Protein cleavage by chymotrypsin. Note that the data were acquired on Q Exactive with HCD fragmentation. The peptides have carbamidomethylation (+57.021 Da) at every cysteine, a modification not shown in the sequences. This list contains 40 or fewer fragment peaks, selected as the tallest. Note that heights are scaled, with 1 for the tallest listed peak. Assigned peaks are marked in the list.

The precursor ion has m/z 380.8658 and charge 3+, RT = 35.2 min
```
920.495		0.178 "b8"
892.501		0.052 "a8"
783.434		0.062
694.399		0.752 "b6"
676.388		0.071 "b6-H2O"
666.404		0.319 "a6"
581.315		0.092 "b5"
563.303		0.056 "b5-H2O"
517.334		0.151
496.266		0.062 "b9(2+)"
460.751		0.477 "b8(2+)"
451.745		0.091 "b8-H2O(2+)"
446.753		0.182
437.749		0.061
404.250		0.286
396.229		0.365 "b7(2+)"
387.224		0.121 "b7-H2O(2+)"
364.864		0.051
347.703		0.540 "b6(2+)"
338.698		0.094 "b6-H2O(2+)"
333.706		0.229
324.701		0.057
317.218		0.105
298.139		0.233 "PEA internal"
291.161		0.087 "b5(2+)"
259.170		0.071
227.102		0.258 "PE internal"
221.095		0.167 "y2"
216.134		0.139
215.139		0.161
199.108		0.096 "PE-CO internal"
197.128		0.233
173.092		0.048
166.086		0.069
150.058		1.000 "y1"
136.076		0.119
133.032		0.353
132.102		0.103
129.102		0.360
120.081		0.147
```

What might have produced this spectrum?
HSRISLPEAM
P(correct): 99%

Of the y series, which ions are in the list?
y1 and y2.